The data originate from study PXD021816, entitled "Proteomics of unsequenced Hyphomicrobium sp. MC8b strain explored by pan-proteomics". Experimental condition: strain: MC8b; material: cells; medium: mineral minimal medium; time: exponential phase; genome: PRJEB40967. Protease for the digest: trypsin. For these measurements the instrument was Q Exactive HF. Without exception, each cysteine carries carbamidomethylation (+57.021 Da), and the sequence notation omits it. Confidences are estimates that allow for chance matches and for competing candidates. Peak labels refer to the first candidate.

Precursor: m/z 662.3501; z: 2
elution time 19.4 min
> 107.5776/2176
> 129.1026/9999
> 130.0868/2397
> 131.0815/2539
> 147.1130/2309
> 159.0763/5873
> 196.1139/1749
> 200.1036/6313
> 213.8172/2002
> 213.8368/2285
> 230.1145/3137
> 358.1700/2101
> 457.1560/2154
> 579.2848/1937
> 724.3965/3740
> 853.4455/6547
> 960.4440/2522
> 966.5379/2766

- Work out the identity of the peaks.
  147.1130 y1, 724.3965 y7, 853.4455 y8, 966.5379 y9, 159.0763 b2, 230.1145 b3, 358.1700 b4, 129.1026 y1-H2O, 130.0868 y1-NH3, 131.0815 a2, 200.1036 internal AQ

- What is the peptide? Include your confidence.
  SAAQLEGSKGFTK (almost certain)